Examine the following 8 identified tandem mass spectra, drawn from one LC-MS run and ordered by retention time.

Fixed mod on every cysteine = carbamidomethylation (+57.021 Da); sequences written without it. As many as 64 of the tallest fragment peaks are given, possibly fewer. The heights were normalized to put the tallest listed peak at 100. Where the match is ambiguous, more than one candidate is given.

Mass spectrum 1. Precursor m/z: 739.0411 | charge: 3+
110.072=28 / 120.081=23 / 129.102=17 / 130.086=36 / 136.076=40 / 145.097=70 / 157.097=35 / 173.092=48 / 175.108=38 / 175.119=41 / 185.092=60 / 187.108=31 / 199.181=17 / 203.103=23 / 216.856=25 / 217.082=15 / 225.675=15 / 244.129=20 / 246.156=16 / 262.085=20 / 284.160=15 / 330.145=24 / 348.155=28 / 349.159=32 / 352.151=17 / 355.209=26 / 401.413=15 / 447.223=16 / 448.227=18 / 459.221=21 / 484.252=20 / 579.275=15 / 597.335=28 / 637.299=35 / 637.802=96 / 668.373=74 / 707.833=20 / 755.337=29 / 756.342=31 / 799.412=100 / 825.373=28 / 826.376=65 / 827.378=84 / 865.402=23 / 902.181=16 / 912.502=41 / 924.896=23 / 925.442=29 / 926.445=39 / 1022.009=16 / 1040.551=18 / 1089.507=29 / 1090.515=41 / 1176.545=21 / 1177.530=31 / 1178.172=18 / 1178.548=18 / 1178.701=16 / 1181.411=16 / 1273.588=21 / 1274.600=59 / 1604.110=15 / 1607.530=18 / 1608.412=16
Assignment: TATDK(+114.04)QLSSEQIMALEHAK
Chance of being right: 0.90
Modified residues: a diglycine remnant of ubiquitin on K5
Intensity explained: 28%
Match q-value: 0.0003
Protein's organism: Phaffia rhodozyma
Observed mass: 2214.101 Da
Peak annotations:
110.072=28 H immonium / 120.081=23 unknown / 129.102=17 y1-H2O / 130.086=36 y1-NH3 / 136.076=40 unknown / 145.097=70 a2 / 157.097=35 unknown / 173.092=48 b2 / 175.108=38 unknown / 175.119=41 unknown / 185.092=60 unknown / 187.108=31 unknown / 199.181=17 unknown / 203.103=23 unknown / 216.856=25 unknown / 217.082=15 unknown / 225.675=15 unknown / 244.129=20 unknown / 246.156=16 unknown / 262.085=20 unknown / 284.160=15 unknown / 330.145=24 unknown / 348.155=28 unknown / 349.159=32 unknown / 352.151=17 unknown / 355.209=26 y3 / 401.413=15 unknown / 447.223=16 unknown / 448.227=18 unknown / 459.221=21 int. TDK(+114.04) / 484.252=20 y4 / 579.275=15 b10-H2O²⁺ / 597.335=28 y5 / 637.299=35 unknown / 637.802=96 unknown / 668.373=74 y6 / 707.833=20 unknown / 755.337=29 unknown / 756.342=31 unknown / 799.412=100 y7 / 825.373=28 unknown / 826.376=65 unknown / 827.378=84 unknown / 865.402=23 unknown / 902.181=16 unknown / 912.502=41 y8 / 924.896=23 unknown / 925.442=29 unknown / 926.445=39 unknown / 1022.009=16 y17²⁺ / 1040.551=18 y9 / 1089.507=29 unknown / 1090.515=41 unknown / 1176.545=21 unknown / 1177.530=31 unknown / 1178.172=18 unknown / 1178.548=18 unknown / 1178.701=16 unknown / 1181.411=16 unknown / 1273.588=21 unknown / 1274.600=59 unknown / 1604.110=15 unknown / 1607.530=18 unknown / 1608.412=16 unknown

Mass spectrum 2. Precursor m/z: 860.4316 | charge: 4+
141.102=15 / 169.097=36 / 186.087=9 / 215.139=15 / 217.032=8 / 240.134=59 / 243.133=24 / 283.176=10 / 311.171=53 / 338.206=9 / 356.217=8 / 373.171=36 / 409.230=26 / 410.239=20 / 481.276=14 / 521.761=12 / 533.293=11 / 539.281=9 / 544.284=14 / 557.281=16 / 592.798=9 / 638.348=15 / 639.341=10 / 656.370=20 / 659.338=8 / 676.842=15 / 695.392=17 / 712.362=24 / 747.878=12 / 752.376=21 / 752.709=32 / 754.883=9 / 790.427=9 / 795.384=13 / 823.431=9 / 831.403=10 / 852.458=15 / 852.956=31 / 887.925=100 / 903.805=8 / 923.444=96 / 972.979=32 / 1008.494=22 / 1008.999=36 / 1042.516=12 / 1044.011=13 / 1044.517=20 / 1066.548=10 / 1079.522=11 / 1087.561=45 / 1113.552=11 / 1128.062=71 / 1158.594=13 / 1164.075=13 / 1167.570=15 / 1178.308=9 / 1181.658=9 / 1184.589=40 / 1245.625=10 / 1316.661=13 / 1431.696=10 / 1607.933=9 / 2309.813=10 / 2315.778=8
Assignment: ELLSNVGSGAGGAAPAAAVAGGASADASAPAEEKKEEK
Chance of being right: 0.99
Modified residues: none
Intensity explained: 71%
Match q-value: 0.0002
Protein's organism: Phaffia rhodozyma
Observed mass: 3437.697 Da
Peak annotations:
141.102=15 int. AP-CO / 169.097=36 int. AP / 186.087=9 int. GAG / 215.139=15 a2 / 217.032=8 unknown / 240.134=59 int. AAP / 243.133=24 b2 / 283.176=10 unknown / 311.171=53 int. AAPA / 338.206=9 b3-H2O / 356.217=8 b3 / 373.171=36 unknown / 409.230=26 unknown / 410.239=20 int. PAAAV / 481.276=14 int. PAAAVA / 521.761=12 unknown / 533.293=11 y4 / 539.281=9 b5-H2O / 544.284=14 y9²⁺ / 557.281=16 unknown / 592.798=9 unknown / 638.348=15 b6-H2O / 639.341=10 unknown / 656.370=20 unknown / 659.338=8 unknown / 676.842=15 unknown / 695.392=17 unknown / 712.362=24 unknown / 747.878=12 unknown / 752.376=21 y24³⁺ / 752.709=32 y24³⁺ M+1 / 754.883=9 unknown / 790.427=9 y6 / 795.384=13 y15²⁺ / 823.431=9 unknown / 831.403=10 unknown / 852.458=15 unknown / 852.956=31 unknown / 887.925=100 y18²⁺ / 903.805=8 unknown / 923.444=96 y19²⁺ / 972.979=32 y20²⁺ / 1008.494=22 y21²⁺ / 1008.999=36 y21²⁺ M+1 / 1042.516=12 b12 / 1044.011=13 y22²⁺ / 1044.517=20 y22²⁺ M+1 / 1066.548=10 unknown / 1079.522=11 unknown / 1087.561=45 y9 / 1113.552=11 b13 / 1128.062=71 y24²⁺ / 1158.594=13 y10 / 1164.075=13 unknown / 1167.570=15 b14-NH3 / 1178.308=9 unknown / 1181.658=9 unknown / 1184.589=40 b14 / 1245.625=10 y11 / 1316.661=13 y12 / 1431.696=10 y13 / 1607.933=9 unknown / 2309.813=10 unknown / 2315.778=8 unknown

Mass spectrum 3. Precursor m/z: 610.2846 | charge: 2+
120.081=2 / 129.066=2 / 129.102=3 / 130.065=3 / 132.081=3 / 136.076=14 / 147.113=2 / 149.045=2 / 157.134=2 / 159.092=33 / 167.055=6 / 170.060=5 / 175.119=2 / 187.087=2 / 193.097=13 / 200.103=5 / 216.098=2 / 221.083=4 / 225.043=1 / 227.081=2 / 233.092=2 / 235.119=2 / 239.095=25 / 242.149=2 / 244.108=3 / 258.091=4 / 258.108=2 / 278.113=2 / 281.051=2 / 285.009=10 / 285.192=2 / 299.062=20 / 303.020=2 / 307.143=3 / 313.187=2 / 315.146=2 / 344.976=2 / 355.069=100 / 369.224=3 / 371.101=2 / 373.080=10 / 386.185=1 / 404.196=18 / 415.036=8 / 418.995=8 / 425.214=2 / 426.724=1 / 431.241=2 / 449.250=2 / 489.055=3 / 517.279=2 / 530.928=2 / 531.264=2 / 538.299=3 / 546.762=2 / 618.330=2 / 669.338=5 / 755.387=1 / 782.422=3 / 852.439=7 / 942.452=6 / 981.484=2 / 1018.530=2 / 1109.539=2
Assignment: YNCLMLSYR
Chance of being right: 0.90
Modified residues: only the fixed ones
Intensity explained: 9%
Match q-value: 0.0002
Protein's organism: Phaffia rhodozyma
Observed mass: 1218.555 Da
Peak annotations:
120.081=2 unknown / 129.066=2 unknown / 129.102=3 unknown / 130.065=3 unknown / 132.081=3 unknown / 136.076=14 Y immonium / 147.113=2 unknown / 149.045=2 unknown / 157.134=2 unknown / 159.092=33 unknown / 167.055=6 unknown / 170.060=5 unknown / 175.119=2 y1 / 187.087=2 unknown / 193.097=13 unknown / 200.103=5 unknown / 216.098=2 unknown / 221.083=4 unknown / 225.043=1 unknown / 227.081=2 unknown / 233.092=2 unknown / 235.119=2 unknown / 239.095=25 unknown / 242.149=2 unknown / 244.108=3 unknown / 258.091=4 unknown / 258.108=2 unknown / 278.113=2 b2 / 281.051=2 unknown / 285.009=10 unknown / 285.192=2 unknown / 299.062=20 unknown / 303.020=2 unknown / 307.143=3 unknown / 313.187=2 unknown / 315.146=2 unknown / 344.976=2 unknown / 355.069=100 unknown / 369.224=3 unknown / 371.101=2 unknown / 373.080=10 unknown / 386.185=1 unknown / 404.196=18 unknown / 415.036=8 unknown / 418.995=8 unknown / 425.214=2 y3 / 426.724=1 unknown / 431.241=2 unknown / 449.250=2 unknown / 489.055=3 unknown / 517.279=2 unknown / 530.928=2 unknown / 531.264=2 unknown / 538.299=3 y4 / 546.762=2 unknown / 618.330=2 unknown / 669.338=5 y5 / 755.387=1 unknown / 782.422=3 y6 / 852.439=7 unknown / 942.452=6 y7 / 981.484=2 unknown / 1018.530=2 unknown / 1109.539=2 unknown
Likely interfering peptide: GYWGAALQEPHTIPCK (3+, m/z 609.97): y1 147.113, y2 307.143, y3 404.196, y4 517.279, y5 618.330, y6 755.387, y7 852.439, y8 981.484, y9 1109.539

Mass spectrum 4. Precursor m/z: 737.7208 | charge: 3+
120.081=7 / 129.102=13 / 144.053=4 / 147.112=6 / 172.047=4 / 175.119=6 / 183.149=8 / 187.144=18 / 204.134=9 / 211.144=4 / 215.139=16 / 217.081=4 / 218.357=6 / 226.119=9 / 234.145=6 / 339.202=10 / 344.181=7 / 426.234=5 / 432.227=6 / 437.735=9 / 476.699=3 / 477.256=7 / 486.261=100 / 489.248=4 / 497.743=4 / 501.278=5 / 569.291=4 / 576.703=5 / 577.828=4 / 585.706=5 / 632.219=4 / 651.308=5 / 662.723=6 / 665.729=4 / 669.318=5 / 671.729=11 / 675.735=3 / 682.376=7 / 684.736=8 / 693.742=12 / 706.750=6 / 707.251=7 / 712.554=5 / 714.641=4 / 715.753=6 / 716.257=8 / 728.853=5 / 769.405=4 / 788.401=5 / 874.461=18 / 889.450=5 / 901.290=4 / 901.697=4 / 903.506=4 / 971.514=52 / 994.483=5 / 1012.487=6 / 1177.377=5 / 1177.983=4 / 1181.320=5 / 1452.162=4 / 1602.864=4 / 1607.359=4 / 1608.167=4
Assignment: TLEPQISSSSPLPPANSASLSK
Chance of being right: 0.90
Modified residues: none
Intensity explained: 58%
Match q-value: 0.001
Protein's organism: Phaffia rhodozyma
Observed mass: 2210.141 Da
Peak annotations:
120.081=7 unknown / 129.102=13 y1-H2O / 144.053=4 unknown / 147.112=6 y1 / 172.047=4 unknown / 175.119=6 unknown / 183.149=8 int. PL-CO / 187.144=18 a2 / 204.134=9 unknown / 211.144=4 int. PL / 215.139=16 b2 / 217.081=4 unknown / 218.357=6 unknown / 226.119=9 int. PQ / 234.145=6 y2 / 339.202=10 int. PQI / 344.181=7 b3 / 426.234=5 int. PQIS / 432.227=6 unknown / 437.735=9 y9²⁺ / 476.699=3 unknown / 477.256=7 y10-H2O²⁺ / 486.261=100 y10²⁺ / 489.248=4 unknown / 497.743=4 unknown / 501.278=5 unknown / 569.291=4 b5 / 576.703=5 unknown / 577.828=4 unknown / 585.706=5 unknown / 632.219=4 unknown / 651.308=5 unknown / 662.723=6 unknown / 665.729=4 unknown / 669.318=5 unknown / 671.729=11 unknown / 675.735=3 unknown / 682.376=7 b6 / 684.736=8 unknown / 693.742=12 unknown / 706.750=6 unknown / 707.251=7 unknown / 712.554=5 unknown / 714.641=4 unknown / 715.753=6 unknown / 716.257=8 unknown / 728.853=5 unknown / 769.405=4 b7 / 788.401=5 unknown / 874.461=18 y9 / 889.450=5 unknown / 901.290=4 unknown / 901.697=4 unknown / 903.506=4 unknown / 971.514=52 y10 / 994.483=5 unknown / 1012.487=6 b10-H2O / 1177.377=5 unknown / 1177.983=4 unknown / 1181.320=5 unknown / 1452.162=4 unknown / 1602.864=4 unknown / 1607.359=4 unknown / 1608.167=4 unknown

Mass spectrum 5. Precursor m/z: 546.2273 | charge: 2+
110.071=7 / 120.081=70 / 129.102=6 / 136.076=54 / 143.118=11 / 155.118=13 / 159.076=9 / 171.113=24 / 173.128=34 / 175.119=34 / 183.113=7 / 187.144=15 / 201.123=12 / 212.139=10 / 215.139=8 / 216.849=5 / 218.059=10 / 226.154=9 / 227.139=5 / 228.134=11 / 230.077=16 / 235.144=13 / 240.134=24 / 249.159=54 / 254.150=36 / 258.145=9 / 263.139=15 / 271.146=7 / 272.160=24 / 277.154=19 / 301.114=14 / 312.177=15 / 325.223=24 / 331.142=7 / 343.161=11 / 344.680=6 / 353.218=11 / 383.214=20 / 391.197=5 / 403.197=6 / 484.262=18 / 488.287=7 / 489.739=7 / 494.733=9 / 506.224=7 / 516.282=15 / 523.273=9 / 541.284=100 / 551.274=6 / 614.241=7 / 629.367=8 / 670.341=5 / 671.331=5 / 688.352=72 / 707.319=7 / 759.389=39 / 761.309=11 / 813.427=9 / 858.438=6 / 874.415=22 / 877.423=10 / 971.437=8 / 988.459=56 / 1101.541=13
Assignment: CGIFCCFK
Chance of being right: 0.90
Modified residues: only the fixed ones
Intensity explained: 11%
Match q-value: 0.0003
Protein's organism: Phaffia rhodozyma
Observed mass: 1090.440 Da
Peak annotations:
110.071=7 unknown / 120.081=70 F immonium / 129.102=6 y1-H2O / 136.076=54 unknown / 143.118=11 unknown / 155.118=13 unknown / 159.076=9 unknown / 171.113=24 unknown / 173.128=34 unknown / 175.119=34 unknown / 183.113=7 unknown / 187.144=15 unknown / 201.123=12 unknown / 212.139=10 unknown / 215.139=8 unknown / 216.849=5 unknown / 218.059=10 b2 / 226.154=9 unknown / 227.139=5 unknown / 228.134=11 unknown / 230.077=16 unknown / 235.144=13 unknown / 240.134=24 unknown / 249.159=54 unknown / 254.150=36 unknown / 258.145=9 unknown / 263.139=15 unknown / 271.146=7 unknown / 272.160=24 unknown / 277.154=19 y2-NH3 / 301.114=14 unknown / 312.177=15 unknown / 325.223=24 unknown / 331.142=7 b3 / 343.161=11 unknown / 344.680=6 unknown / 353.218=11 unknown / 383.214=20 unknown / 391.197=5 unknown / 403.197=6 unknown / 484.262=18 unknown / 488.287=7 unknown / 489.739=7 unknown / 494.733=9 unknown / 506.224=7 unknown / 516.282=15 unknown / 523.273=9 unknown / 541.284=100 unknown / 551.274=6 unknown / 614.241=7 y4 / 629.367=8 unknown / 670.341=5 unknown / 671.331=5 unknown / 688.352=72 unknown / 707.319=7 unknown / 759.389=39 unknown / 761.309=11 y5 / 813.427=9 unknown / 858.438=6 unknown / 874.415=22 unknown / 877.423=10 unknown / 971.437=8 unknown / 988.459=56 unknown / 1101.541=13 unknown
Likely interfering peptide: LGTVYINDAFGTAHR (3+, m/z 545.61): b2 171.113, y1 175.119, b3 272.160, y2 312.177, y3 383.214, y4 484.262, y5 541.284, y6 688.352, y7 759.389, y8 874.415, y9 988.459, y10 1101.541

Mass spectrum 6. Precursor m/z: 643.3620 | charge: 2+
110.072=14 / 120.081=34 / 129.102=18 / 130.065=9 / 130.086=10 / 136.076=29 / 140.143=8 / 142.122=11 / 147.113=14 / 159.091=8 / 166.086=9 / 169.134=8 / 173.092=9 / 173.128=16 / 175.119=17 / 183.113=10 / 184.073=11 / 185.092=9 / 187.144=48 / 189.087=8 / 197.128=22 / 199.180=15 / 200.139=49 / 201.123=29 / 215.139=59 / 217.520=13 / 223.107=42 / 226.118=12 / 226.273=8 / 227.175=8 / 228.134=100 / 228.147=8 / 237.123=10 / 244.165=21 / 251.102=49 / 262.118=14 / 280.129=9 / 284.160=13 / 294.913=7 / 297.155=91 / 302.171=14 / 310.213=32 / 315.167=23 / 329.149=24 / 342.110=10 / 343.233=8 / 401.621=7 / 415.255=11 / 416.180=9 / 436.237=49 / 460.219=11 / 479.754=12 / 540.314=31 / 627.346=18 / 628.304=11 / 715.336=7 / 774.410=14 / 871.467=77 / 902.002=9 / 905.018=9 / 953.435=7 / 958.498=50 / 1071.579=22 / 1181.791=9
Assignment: LTISPFSPQAPK
Chance of being right: 0.99
Modified residues: none
Intensity explained: 50%
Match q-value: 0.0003
Protein's organism: Phaffia rhodozyma
Observed mass: 1284.709 Da
Peak annotations:
110.072=14 unknown / 120.081=34 F immonium / 129.102=18 y1-H2O / 130.065=9 unknown / 130.086=10 y1-NH3 / 136.076=29 unknown / 140.143=8 unknown / 142.122=11 unknown / 147.113=14 y1 / 159.091=8 unknown / 166.086=9 unknown / 169.134=8 unknown / 173.092=9 unknown / 173.128=16 unknown / 175.119=17 unknown / 183.113=10 unknown / 184.073=11 unknown / 185.092=9 unknown / 187.144=48 a2 / 189.087=8 unknown / 197.128=22 b2-H2O / 199.180=15 unknown / 200.139=49 unknown / 201.123=29 unknown / 215.139=59 b2 / 217.520=13 unknown / 223.107=42 unknown / 226.118=12 unknown / 226.273=8 unknown / 227.175=8 unknown / 228.134=100 unknown / 228.147=8 unknown / 237.123=10 unknown / 244.165=21 y2 / 251.102=49 unknown / 262.118=14 unknown / 280.129=9 unknown / 284.160=13 int. TIS-H2O / 294.913=7 unknown / 297.155=91 int. PQA / 302.171=14 int. TIS / 310.213=32 b3-H2O / 315.167=23 unknown / 329.149=24 unknown / 342.110=10 unknown / 343.233=8 unknown / 401.621=7 unknown / 415.255=11 b4 / 416.180=9 unknown / 436.237=49 y8²⁺ / 460.219=11 int. FSPQ / 479.754=12 y9²⁺ / 540.314=31 y5 / 627.346=18 y6 / 628.304=11 unknown / 715.336=7 unknown / 774.410=14 y7 / 871.467=77 y8 / 902.002=9 unknown / 905.018=9 unknown / 953.435=7 unknown / 958.498=50 y9 / 1071.579=22 y10 / 1181.791=9 unknown

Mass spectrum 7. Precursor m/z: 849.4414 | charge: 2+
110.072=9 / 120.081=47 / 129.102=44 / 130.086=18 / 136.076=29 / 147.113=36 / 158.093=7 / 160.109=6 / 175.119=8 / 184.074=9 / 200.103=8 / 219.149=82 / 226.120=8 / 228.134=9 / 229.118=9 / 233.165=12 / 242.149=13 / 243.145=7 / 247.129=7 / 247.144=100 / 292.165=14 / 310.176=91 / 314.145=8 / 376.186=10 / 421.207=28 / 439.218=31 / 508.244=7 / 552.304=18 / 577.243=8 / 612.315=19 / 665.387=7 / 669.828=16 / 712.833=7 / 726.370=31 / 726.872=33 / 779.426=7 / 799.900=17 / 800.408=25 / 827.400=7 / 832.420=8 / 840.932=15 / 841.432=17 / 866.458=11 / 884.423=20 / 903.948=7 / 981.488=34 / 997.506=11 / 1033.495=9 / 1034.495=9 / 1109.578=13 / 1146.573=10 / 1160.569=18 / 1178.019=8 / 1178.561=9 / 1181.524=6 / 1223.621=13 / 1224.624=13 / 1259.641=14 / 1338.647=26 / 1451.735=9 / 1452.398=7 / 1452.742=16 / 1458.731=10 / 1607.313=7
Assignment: VFLDNKDSNLLEYK
Chance of being right: 0.99
Modified residues: none
Intensity explained: 79%
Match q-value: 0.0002
Protein's organism: Phaffia rhodozyma
Observed mass: 1696.868 Da
Peak annotations:
110.072=9 unknown / 120.081=47 F immonium / 129.102=44 y1-H2O / 130.086=18 y1-NH3 / 136.076=29 Y immonium / 147.113=36 y1 / 158.093=7 unknown / 160.109=6 unknown / 175.119=8 unknown / 184.074=9 unknown / 200.103=8 unknown / 219.149=82 a2 / 226.120=8 unknown / 228.134=9 int. NL / 229.118=9 int. LD / 233.165=12 unknown / 242.149=13 unknown / 243.145=7 int. NK / 247.129=7 unknown / 247.144=100 b2 / 292.165=14 y2-H2O / 310.176=91 y2 / 314.145=8 unknown / 376.186=10 int. FLD / 421.207=28 y3-H2O / 439.218=31 y3 / 508.244=7 b9-H2O²⁺ / 552.304=18 y4 / 577.243=8 unknown / 612.315=19 y10²⁺ / 665.387=7 y5 / 669.828=16 y11²⁺ / 712.833=7 unknown / 726.370=31 y12²⁺ / 726.872=33 y12²⁺ M+1 / 779.426=7 y6 / 799.900=17 y13²⁺ / 800.408=25 y13²⁺ M+1 / 827.400=7 unknown / 832.420=8 b7 / 840.932=15 precursor-NH3²⁺ / 841.432=17 precursor-NH3²⁺ M+1 / 866.458=11 y7 / 884.423=20 unknown / 903.948=7 unknown / 981.488=34 y8 / 997.506=11 unknown / 1033.495=9 b9 / 1034.495=9 b9 M+1 / 1109.578=13 y9 / 1146.573=10 b10 / 1160.569=18 unknown / 1178.019=8 unknown / 1178.561=9 unknown / 1181.524=6 unknown / 1223.621=13 y10 / 1224.624=13 y10 M+1 / 1259.641=14 unknown / 1338.647=26 y11 / 1451.735=9 y12 / 1452.398=7 unknown / 1452.742=16 unknown / 1458.731=10 unknown / 1607.313=7 unknown

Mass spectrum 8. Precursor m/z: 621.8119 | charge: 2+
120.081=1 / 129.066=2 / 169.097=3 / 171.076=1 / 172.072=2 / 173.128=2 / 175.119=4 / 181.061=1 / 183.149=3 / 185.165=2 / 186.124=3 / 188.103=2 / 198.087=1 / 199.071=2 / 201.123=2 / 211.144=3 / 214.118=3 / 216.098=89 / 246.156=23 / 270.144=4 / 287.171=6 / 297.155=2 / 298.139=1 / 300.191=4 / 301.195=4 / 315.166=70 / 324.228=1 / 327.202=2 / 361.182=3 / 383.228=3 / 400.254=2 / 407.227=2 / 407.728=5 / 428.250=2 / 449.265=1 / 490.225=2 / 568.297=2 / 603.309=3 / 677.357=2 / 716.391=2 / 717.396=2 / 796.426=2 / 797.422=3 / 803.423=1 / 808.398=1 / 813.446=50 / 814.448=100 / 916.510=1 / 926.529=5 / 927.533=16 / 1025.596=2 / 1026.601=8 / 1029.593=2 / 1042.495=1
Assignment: SLSFMSLSSQR
Chance of being right: 0.90
Modified residues: none
Intensity explained: 4%
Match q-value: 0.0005
Protein's organism: Phaffia rhodozyma
Observed mass: 1241.609 Da
Peak annotations:
120.081=1 F immonium / 129.066=2 unknown / 169.097=3 unknown / 171.076=1 unknown / 172.072=2 unknown / 173.128=2 a2 / 175.119=4 y1 / 181.061=1 unknown / 183.149=3 unknown / 185.165=2 unknown / 186.124=3 unknown / 188.103=2 unknown / 198.087=1 unknown / 199.071=2 unknown / 201.123=2 b2 / 211.144=3 unknown / 214.118=3 unknown / 216.098=89 unknown / 246.156=23 unknown / 270.144=4 b3-H2O / 287.171=6 unknown / 297.155=2 unknown / 298.139=1 unknown / 300.191=4 unknown / 301.195=4 unknown / 315.166=70 unknown / 324.228=1 unknown / 327.202=2 unknown / 361.182=3 unknown / 383.228=3 unknown / 400.254=2 unknown / 407.227=2 unknown / 407.728=5 unknown / 428.250=2 unknown / 449.265=1 unknown / 490.225=2 unknown / 568.297=2 unknown / 603.309=3 unknown / 677.357=2 y6 / 716.391=2 unknown / 717.396=2 unknown / 796.426=2 unknown / 797.422=3 unknown / 803.423=1 unknown / 808.398=1 y7 / 813.446=50 unknown / 814.448=100 unknown / 916.510=1 unknown / 926.529=5 unknown / 927.533=16 unknown / 1025.596=2 unknown / 1026.601=8 unknown / 1029.593=2 unknown / 1042.495=1 y9
Likely interfering peptide: TNVIPIIEDAR (2+, m/z 620.85): b2 216.098, y2 246.156, b3 315.166, y3 361.182, b4 428.250, y4 490.225, y5 603.309, y6 716.391, y7 813.446, y8 926.529, y9 1025.596

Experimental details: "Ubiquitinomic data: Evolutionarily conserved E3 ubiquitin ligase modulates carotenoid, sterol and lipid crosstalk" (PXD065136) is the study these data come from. Organism(s): Phaffia rhodozyma. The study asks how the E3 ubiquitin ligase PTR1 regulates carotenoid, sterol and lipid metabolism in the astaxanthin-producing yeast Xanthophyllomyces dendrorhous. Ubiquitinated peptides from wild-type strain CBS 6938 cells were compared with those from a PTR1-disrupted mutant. Conditions of this sample: strain: CBS 6938; material: cells; time: 12 h culture; extract: K-ε-GG ubiquitin remnant peptide enrichment. enzyme=trypsin. MS2 spectra: HCD, acquired on Q Exactive HF-X.